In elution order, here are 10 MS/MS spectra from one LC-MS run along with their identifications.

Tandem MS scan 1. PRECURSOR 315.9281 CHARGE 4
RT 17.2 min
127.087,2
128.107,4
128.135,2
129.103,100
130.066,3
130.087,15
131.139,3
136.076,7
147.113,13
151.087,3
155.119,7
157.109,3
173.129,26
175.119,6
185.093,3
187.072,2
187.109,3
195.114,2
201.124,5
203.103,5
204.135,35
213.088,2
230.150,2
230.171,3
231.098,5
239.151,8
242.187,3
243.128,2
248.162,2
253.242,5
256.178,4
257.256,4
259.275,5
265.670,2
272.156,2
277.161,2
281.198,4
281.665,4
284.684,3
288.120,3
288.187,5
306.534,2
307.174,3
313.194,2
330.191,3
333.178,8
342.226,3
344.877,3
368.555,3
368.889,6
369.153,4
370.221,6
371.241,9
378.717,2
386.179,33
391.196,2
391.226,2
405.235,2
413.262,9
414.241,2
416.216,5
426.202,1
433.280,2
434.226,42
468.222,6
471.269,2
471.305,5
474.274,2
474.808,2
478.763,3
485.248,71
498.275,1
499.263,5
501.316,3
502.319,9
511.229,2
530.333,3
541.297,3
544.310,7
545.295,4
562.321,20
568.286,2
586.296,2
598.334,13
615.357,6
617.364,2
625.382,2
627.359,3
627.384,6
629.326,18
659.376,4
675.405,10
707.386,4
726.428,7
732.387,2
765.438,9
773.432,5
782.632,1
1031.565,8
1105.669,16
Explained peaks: y1-H2O = 129.103, y1-NH3 = 130.087, y1 = 147.113, a2 = 173.129, y2-NH3 = 187.109, b2 = 201.124, y2 = 204.135, y5^2+ = 281.665, int TEG = 288.120, y3 = 333.178, int VRN = 370.221, int RND = 386.179, b7-H2O^2+ = 405.235, b7^2+ = 414.241, y4-H2O = 416.216, y4 = 434.226, b4 = 471.269, int VRND = 485.248, int RNDL = 499.263, y5-H2O = 544.310, y5-NH3 = 545.295, y5 = 562.321, b5-H2O = 568.286, b5 = 586.296, y6 = 675.405
Candidate sequences:
#1 TVRNDLKTEGK | very strong, 99%
Precursor mass error: -0.1 ppm
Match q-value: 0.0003

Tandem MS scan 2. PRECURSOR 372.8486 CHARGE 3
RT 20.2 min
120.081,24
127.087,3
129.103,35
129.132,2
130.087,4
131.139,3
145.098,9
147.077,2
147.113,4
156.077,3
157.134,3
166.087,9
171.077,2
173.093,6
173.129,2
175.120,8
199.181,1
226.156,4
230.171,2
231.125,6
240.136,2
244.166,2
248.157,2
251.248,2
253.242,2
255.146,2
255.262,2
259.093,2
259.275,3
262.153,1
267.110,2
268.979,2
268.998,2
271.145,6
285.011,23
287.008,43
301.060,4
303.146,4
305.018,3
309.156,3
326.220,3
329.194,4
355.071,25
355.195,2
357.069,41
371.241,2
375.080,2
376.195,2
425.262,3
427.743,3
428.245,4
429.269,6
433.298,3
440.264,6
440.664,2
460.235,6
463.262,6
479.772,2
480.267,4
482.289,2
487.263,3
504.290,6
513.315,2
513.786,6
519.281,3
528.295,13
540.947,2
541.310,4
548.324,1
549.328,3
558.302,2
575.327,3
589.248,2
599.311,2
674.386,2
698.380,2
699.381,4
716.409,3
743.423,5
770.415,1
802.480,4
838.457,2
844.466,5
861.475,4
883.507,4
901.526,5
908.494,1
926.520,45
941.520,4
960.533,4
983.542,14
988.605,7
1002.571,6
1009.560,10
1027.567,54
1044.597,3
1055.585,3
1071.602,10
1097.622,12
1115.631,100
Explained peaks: imm(F) = 120.081, y1 = 166.087, b3^2+ = 173.093, b2-H2O = 240.136, y2 = 303.146, y4 = 528.295, b5 = 589.248
Candidate sequences:
#1 KESEDPKHF | strong, 90%
Precursor mass error: -0.7 ppm
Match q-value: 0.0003

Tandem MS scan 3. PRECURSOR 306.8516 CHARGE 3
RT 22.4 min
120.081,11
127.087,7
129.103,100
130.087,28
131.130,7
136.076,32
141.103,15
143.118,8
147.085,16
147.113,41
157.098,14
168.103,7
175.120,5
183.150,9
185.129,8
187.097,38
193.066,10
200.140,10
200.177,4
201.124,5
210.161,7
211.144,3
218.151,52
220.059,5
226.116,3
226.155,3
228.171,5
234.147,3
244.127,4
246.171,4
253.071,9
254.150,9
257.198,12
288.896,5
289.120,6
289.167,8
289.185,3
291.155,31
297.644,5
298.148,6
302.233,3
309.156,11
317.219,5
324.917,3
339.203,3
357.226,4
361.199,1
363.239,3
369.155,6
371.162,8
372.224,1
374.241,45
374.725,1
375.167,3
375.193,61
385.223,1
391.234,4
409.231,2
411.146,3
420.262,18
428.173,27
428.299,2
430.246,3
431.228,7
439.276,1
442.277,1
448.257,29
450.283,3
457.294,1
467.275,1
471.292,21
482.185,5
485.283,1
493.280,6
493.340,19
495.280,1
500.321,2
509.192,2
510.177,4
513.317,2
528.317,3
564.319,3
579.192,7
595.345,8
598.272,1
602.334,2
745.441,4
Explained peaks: y1-H2O = 129.103, y1-NH3 = 130.087, imm(Y) = 136.076, y1 = 147.113, y2-H2O = 200.140, a2 = 200.177, y2-NH3 = 201.124, b2-H2O = 210.161, b2-NH3 = 211.144, y2 = 218.151, b2 = 228.171, int PGV = 254.150, y3 = 317.219, a3 = 363.239, y4 = 374.241, int YGPG = 375.167, b3 = 391.234, a4 = 420.262, b4-H2O = 430.246, b4-NH3 = 431.228, b4 = 448.257, y5 = 471.292, y6 = 528.317, b6 = 602.334
Candidate sequences:
#1 KVYGPGVAK | very strong, 99%
Precursor mass error: -0.5 ppm
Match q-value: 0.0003

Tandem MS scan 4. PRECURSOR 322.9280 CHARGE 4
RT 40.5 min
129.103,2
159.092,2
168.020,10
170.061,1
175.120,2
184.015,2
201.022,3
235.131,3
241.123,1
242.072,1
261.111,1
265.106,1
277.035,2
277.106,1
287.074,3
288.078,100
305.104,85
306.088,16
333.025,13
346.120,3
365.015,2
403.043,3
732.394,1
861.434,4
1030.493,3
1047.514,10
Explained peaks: imm(W) = 159.092, y1 = 175.120, y5 = 732.394, y6 = 861.434, y7-NH3 = 1030.493, y7 = 1047.514
Candidate sequences:
#1 KLWERYTHR | strong, 90%
Precursor mass error: -0.6 ppm
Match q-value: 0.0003

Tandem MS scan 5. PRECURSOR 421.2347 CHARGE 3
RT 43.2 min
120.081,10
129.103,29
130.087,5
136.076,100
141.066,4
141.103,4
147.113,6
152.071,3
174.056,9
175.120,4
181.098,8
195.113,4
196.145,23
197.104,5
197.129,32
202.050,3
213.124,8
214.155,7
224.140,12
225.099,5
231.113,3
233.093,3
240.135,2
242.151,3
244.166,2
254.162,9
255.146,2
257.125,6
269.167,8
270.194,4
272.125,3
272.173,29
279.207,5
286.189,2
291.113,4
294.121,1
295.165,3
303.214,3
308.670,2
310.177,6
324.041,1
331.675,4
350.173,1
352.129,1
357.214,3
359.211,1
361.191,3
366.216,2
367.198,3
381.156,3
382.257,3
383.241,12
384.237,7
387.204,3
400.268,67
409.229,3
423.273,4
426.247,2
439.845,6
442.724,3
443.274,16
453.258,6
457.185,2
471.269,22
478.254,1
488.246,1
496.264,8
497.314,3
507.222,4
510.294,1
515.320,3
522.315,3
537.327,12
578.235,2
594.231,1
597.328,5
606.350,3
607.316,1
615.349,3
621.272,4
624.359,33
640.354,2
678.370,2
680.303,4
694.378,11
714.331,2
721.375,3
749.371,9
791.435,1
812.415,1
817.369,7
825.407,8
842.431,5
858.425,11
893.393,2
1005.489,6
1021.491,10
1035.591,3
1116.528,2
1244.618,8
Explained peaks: y1-H2O = 129.103, y1-NH3 = 130.087, imm(Y) = 136.076, y1 = 147.113, b2 = 270.194, int PSS = 272.125, y2 = 310.177, b3 = 384.237, a4 = 443.274, b4-H2O = 453.258, b4 = 471.269, y9-NH3^2+ = 488.246, y4 = 510.294, y5 = 597.328, y6 = 694.378, y7 = 791.435
Candidate sequences:
#1 RLNSPPSSIYK | very strong, 99%
Precursor mass error: -0.3 ppm
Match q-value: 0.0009

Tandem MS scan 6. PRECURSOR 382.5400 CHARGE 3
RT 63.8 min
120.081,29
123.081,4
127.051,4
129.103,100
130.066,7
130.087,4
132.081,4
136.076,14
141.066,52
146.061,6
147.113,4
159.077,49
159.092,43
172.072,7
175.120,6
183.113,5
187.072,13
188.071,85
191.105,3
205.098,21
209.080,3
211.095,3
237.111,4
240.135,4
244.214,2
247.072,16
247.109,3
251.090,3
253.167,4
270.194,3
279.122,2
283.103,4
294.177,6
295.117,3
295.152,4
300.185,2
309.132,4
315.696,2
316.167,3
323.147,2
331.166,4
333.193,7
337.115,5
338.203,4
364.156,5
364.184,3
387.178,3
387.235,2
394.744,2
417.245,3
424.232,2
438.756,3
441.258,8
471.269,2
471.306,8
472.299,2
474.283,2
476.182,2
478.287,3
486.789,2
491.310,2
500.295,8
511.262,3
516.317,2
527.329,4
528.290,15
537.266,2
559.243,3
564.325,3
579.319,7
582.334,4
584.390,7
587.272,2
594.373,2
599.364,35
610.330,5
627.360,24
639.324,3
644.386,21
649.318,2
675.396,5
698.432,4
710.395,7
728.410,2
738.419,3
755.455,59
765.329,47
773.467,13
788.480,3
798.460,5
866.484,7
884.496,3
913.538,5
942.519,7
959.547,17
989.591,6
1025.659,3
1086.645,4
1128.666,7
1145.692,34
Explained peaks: a2 = 159.077, imm(W) = 159.092, b2 = 187.072, y1 = 205.098, y2-NH3 = 316.167, y2 = 333.193, y5^2+ = 338.203, y6^2+ = 394.744, b9^2+ = 471.269, y5 = 675.396, y6 = 788.480, y8-NH3 = 942.519, y8 = 959.547
Candidate sequences:
#1 GEGNIRSVKW | very strong, 99%
Precursor mass error: -0.6 ppm
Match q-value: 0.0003

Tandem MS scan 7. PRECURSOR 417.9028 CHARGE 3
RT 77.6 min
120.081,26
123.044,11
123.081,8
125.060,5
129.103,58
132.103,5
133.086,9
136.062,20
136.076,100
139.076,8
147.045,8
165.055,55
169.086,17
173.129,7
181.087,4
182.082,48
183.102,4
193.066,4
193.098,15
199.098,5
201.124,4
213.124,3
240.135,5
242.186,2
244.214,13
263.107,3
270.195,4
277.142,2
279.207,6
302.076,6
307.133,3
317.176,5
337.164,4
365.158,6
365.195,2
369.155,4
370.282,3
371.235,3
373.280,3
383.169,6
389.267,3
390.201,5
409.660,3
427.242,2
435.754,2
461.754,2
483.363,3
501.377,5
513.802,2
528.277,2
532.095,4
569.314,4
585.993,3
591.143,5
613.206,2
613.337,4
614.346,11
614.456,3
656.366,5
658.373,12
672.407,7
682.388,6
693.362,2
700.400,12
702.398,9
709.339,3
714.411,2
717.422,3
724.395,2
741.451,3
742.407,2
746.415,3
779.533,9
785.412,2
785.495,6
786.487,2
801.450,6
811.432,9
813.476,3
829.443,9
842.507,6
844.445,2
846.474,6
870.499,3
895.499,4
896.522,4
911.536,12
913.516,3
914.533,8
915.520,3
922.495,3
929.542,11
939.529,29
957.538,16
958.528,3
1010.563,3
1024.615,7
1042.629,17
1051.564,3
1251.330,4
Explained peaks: imm(Y) = 136.076, y1 = 182.082, b2-H2O = 240.135, b3 = 371.235, b7-NH3^2+ = 427.242, b7^2+ = 435.754, int ELER = 528.277, b5 = 656.366, a7 = 842.507, b7 = 870.499, a8 = 929.542, b8-H2O = 939.529, b8 = 957.538
Candidate sequences:
#1 KELERLTSLY | very strong, 99%
Precursor mass error: -0.4 ppm
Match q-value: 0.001

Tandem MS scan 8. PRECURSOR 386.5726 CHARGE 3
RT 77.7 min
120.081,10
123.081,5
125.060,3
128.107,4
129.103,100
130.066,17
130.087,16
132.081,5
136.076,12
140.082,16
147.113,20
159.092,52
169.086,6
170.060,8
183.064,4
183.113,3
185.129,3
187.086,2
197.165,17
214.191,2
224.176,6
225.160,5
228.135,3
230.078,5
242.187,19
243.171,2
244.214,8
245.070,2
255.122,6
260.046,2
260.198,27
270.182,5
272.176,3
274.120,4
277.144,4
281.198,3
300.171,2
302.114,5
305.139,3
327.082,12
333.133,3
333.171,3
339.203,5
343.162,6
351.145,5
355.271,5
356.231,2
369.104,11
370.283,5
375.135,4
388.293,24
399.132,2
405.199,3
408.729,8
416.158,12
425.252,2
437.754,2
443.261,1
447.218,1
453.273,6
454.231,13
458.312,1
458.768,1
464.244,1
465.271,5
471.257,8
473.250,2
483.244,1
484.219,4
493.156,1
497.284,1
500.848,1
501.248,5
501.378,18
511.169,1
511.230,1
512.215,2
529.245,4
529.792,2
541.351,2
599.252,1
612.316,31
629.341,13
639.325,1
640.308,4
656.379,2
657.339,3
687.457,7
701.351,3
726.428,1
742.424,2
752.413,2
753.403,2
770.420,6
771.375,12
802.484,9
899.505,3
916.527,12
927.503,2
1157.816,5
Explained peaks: y1-H2O = 129.103, y1-NH3 = 130.087, y1 = 147.113, imm(W) = 159.092, a2 = 214.191, b2-H2O = 224.176, b2-NH3 = 225.160, b2 = 242.187, y2-NH3 = 243.171, y2 = 260.198, b3-NH3 = 339.203, int IND = 343.162, int IKL = 355.271, b3 = 356.231, y3-H2O = 370.283, y3 = 388.293, int NDW = 416.158, a4 = 443.261, b4-NH3 = 454.231, y7^2+ = 458.768, b4 = 471.257, y4 = 501.378, int INDW = 529.245, int WIKL = 541.351, a5 = 629.341, b5-H2O = 639.325, b5-NH3 = 640.308, b5 = 657.339, y5 = 687.457, a6 = 742.424, b6-H2O = 752.413, b6 = 770.420, y6 = 802.484, y7-NH3 = 899.505, y7 = 916.527
Candidate sequences:
#1 KINDWIKLK | very strong, 99%
Precursor mass error: -0.7 ppm
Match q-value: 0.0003

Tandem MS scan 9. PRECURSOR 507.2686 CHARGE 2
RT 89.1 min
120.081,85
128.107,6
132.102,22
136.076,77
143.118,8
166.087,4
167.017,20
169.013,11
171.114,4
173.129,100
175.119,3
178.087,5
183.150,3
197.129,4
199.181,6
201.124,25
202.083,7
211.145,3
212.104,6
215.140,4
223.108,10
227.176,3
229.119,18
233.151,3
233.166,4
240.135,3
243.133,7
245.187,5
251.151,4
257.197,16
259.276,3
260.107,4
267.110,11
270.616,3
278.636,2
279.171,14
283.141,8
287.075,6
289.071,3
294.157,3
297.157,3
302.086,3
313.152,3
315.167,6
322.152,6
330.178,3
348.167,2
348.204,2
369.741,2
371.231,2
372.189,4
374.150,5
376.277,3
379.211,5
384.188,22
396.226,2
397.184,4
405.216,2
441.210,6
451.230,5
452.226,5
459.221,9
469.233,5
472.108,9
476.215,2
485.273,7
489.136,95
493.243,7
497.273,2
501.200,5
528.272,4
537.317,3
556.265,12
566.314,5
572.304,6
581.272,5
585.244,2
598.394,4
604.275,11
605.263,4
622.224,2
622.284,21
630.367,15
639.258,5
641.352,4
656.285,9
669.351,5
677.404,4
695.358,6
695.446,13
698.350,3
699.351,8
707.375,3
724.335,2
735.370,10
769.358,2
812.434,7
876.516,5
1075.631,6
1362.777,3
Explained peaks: imm(F) = 120.081, imm(Y) = 136.076, y1 = 166.087, a2 = 173.129, b2 = 201.124, y2 = 279.171, b3-H2O = 297.157, b3 = 315.167, b4 = 372.189, b5-H2O = 441.210, b5 = 459.221, b6 = 572.304, a7 = 707.375, b7 = 735.370
Candidate sequences:
#1 SINGSLYIF | strong, 95%
Precursor mass error: -0.3 ppm
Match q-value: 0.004

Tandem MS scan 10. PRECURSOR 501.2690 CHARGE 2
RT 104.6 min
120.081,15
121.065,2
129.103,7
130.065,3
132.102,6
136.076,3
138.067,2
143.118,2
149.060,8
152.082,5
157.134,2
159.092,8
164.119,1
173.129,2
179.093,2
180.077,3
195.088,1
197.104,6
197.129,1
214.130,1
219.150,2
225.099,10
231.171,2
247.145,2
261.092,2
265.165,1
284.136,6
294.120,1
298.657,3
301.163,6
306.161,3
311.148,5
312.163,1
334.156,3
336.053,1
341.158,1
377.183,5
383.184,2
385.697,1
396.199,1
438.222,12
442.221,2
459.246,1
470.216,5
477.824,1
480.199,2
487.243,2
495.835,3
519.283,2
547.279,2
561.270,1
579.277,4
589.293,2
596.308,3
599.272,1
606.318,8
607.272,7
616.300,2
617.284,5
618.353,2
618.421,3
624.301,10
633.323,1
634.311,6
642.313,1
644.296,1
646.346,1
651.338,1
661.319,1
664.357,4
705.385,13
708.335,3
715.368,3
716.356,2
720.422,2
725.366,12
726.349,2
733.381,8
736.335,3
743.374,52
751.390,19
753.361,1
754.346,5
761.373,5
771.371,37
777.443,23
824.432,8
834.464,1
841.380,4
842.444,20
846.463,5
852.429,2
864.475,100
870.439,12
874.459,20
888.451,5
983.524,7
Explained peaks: imm(F) = 120.081, y1 = 132.102, imm(W) = 159.092, a2 = 197.104, int GR = 214.130, int FV-CO = 219.150, b2 = 225.099, y2 = 231.171, int FV = 247.145, int SGR = 301.163, int WF-CO = 306.161, int WF = 334.156, b6-H2O^2+ = 377.183, b4 = 438.222, int SGRW = 487.243, int GRWF = 547.279, a5 = 596.308, b5-NH3 = 607.272, b5 = 624.301, y5 = 720.422, a6 = 743.374, b6-H2O = 753.361, b6-NH3 = 754.346, b6 = 771.371, y6 = 777.443, a7 = 842.444, y7-H2O = 846.463, b7-H2O = 852.429, y7 = 864.475, b7 = 870.439
Candidate sequences:
#1 HSGRWFVL | very strong, 99%
Precursor mass error: -0.8 ppm
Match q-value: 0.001

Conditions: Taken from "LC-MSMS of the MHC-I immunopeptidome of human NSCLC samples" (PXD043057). Sampled organism(s): Homo sapiens. Sample conditions: material: lung tumor tissue; clinical group: non-small cell lung carcinoma; extract: MHC class I immunoprecipitation (W6/32), eluted peptides. The peptides were analyzed without enzymatic digestion. Mass spectrometer: orbitrap.